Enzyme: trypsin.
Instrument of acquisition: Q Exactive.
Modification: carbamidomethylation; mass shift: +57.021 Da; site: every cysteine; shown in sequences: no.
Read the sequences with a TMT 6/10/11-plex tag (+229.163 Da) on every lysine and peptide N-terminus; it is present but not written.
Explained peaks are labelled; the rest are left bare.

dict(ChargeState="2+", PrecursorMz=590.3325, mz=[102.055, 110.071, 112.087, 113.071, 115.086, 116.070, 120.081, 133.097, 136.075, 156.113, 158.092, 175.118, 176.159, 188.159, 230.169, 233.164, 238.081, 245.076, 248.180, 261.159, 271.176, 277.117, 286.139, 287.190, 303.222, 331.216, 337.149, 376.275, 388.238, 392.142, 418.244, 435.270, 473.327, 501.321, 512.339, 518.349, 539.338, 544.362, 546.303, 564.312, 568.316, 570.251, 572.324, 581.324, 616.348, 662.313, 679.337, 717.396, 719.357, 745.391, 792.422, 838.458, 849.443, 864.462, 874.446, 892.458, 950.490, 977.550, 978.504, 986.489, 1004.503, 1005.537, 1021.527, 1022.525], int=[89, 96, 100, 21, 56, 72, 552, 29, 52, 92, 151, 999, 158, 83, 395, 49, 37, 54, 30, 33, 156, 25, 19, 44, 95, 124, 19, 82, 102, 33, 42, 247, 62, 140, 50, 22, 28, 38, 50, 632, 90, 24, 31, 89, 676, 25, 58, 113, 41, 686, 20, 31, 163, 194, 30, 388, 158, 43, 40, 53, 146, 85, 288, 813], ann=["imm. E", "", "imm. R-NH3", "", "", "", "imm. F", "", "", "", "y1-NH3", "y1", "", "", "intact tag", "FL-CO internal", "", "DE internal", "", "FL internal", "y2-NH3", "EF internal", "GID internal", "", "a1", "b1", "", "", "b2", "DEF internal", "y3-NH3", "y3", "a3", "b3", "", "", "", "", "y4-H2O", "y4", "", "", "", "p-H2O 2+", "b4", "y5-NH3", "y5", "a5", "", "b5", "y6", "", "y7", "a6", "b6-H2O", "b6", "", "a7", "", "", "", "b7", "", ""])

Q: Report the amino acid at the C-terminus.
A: Arginine, i.e. R.

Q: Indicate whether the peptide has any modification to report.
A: No, there is none to report.

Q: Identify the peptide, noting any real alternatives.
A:
#1 TGIDEFLR (99%)